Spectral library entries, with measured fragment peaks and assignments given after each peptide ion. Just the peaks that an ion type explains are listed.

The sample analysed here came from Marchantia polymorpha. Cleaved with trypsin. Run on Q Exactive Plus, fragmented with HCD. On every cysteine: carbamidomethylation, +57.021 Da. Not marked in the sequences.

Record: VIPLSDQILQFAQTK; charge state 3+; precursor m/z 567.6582
[101.071,232] [imm Q]
[120.081,251] [imm F]
[129.102,101] [y1-H2O]
[130.086,55] [y1-NH3]
[147.112,117] [y1]
[185.164,999] [a2]
[213.158,308] [b2]
[248.159,220] [y2]
[298.175,119] [PLS internal]
[331.125,97] [SDQ internal]
[352.688,121] [y6-H2O²⁺]
[358.205,74] [y3-H2O]
[359.191,82] [y3-NH3]
[376.217,94] [y3]
[413.201,254] [PLSD internal]
[430.227,118] [y4-NH3]
[444.208,74] [LSDQ internal]
[447.254,263] [y4]
[541.260,661] [PLSDQ internal]
[594.322,623] [y5]
[654.344,559] [PLSDQI internal]
[705.351,461] [y6-NH3]
[722.383,588] [y6]
[744.899,184] [y13²⁺]
[753.410,68] [b7]
[835.466,406] [y7]
[948.539,83] [y8]
[1076.606,56] [y9]
Confidence: very strong, 99%